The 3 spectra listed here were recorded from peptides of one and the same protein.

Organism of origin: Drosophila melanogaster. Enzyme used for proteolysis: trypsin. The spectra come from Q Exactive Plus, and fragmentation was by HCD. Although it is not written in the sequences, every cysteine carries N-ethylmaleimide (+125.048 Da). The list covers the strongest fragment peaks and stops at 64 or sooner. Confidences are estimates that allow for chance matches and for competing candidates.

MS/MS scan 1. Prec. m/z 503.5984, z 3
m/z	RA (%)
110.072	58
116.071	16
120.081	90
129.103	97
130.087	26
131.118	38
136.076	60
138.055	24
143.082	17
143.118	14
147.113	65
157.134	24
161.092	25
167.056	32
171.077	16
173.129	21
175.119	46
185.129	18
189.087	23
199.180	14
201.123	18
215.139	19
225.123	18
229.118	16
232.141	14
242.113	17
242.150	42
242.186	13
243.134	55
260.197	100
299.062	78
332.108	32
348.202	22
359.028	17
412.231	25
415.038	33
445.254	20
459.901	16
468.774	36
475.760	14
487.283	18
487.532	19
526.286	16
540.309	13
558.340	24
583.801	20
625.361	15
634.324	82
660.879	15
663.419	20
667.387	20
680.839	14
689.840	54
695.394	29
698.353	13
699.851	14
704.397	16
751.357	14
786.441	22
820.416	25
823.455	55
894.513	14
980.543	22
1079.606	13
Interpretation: IQTDDIGAHINVGR
ID confidence: confident
What each peak is: 175.119 (y(1)) | 232.141 (y(2)) | 445.254 (y(4)) | 558.340 (y(5)) | 695.394 (y(6)) | 348.202 (y(6)++) | 823.455 (y(8)) | 412.231 (y(8)++) | 468.774 (y(9)++) | 526.286 (y(10)++) | 583.801 (y(11)++) | 634.324 (y(12)++) | 698.353 (y(13)++) | 242.150 (b(2)) | 689.840 (y(13)-NH3++) | 225.123 (b(2)-NH3) | 332.108 (TDD internal) | 110.072 (immonium H)

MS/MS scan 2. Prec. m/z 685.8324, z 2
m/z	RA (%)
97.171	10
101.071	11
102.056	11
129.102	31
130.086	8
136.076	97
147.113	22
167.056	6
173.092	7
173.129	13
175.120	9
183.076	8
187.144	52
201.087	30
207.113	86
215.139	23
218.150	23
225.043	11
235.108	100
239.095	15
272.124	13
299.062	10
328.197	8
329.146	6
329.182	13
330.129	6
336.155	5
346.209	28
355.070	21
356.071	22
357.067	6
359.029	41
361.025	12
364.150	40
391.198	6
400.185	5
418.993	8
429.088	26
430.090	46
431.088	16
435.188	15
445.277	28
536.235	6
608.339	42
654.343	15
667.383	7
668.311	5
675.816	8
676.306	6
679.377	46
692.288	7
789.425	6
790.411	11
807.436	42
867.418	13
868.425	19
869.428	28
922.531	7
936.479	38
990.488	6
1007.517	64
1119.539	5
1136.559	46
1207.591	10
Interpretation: YAEAEQAYVQAK
ID confidence: confident
What each peak is: 147.113 (y(1)) | 218.150 (y(2)) | 346.209 (y(3)) | 445.277 (y(4)) | 608.339 (y(5)) | 679.377 (y(6)) | 807.436 (y(7)) | 936.479 (y(8)) | 1007.517 (y(9)) | 1136.559 (y(10)) | 1207.591 (y(11)) | 235.108 (b(2)) | 364.150 (b(3)) | 435.188 (b(4)) | 692.288 (b(6)) | 129.102 (y(1)-H2O) | 130.086 (y(1)-NH3) | 328.197 (y(3)-H2O) | 329.182 (y(3)-NH3) | 790.411 (y(7)-NH3) | 990.488 (y(9)-NH3) | 1119.539 (y(10)-NH3) | 207.113 (a(2)) | 336.155 (a(3)) | 173.092 (AE-CO internal) | 183.076 (AE-H2O internal) | 201.087 (AE internal) | 272.124 (AEA internal) | 329.146 (AEQ internal) | 330.129 (EAE internal) | 391.198 (YVQ internal) | 400.185 (AEQA internal) | 101.071 (immonium Q) | 102.056 (immonium E) | 136.076 (immonium Y)

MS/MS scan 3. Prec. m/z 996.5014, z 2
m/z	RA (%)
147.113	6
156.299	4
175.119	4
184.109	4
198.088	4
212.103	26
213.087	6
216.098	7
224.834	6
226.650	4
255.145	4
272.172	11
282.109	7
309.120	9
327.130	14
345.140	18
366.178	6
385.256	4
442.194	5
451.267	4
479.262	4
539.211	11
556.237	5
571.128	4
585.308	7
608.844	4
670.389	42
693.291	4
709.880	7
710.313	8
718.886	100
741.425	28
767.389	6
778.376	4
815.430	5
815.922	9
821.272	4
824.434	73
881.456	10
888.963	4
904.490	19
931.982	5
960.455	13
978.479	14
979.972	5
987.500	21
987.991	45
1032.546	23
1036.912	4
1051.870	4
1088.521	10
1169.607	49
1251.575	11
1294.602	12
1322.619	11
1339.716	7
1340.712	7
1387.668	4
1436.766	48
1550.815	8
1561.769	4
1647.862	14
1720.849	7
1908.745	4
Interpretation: (ac)-STNPNPGIHQYAPSTLPR
ID confidence: confident
What each peak is: 175.119 (y(1)) | 272.172 (y(2)) | 385.256 (y(3)) | 670.389 (y(6)) | 741.425 (y(7)) | 904.490 (y(8)) | 1032.546 (y(9)) | 1169.607 (y(10)) | 585.308 (y(10)++) | 1339.716 (y(12)) | 1436.766 (y(13)) | 718.886 (y(13)++) | 1550.815 (y(14)) | 1647.862 (y(15)) | 824.434 (y(15)++) | 881.456 (y(16)++) | 931.982 (y(17)++) | 345.140 (b(3)) | 442.194 (b(4)) | 556.237 (b(5)) | 710.313 (b(7)) | 960.455 (b(9)) | 1088.521 (b(10)) | 1251.575 (b(11)) | 1322.619 (b(12)) | 255.145 (y(2)-NH3) | 709.880 (y(13)-H2O++) | 767.389 (y(14)-NH3++) | 815.430 (y(15)-H2O++) | 815.922 (y(15)-NH3++) | 213.087 (b(2)-H2O) | 327.130 (b(3)-H2O) | 539.211 (b(5)-NH3) | 693.291 (b(7)-NH3) | 987.500 (precursor-H2O++) | 987.991 (precursor-NH3++) | 184.109 (NP-CO internal) | 198.088 (TN-H2O internal) | 212.103 (NP internal) | 216.098 (TN internal) | 366.178 (PNPG internal) | 479.262 (PNPGI internal) | 1340.712 (y(12) isotope)

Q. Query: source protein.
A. Protein O-mannosyl-transferase Tmtc3 (Tmtc3, Q7K4B6).

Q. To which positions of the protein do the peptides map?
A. STNPNPGIHQYAPSTLPR (2-19), IQTDDIGAHINVGR (543-556), YAEAEQAYVQAK (564-575).

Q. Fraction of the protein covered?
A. 44 of the 926 residues, or 5%.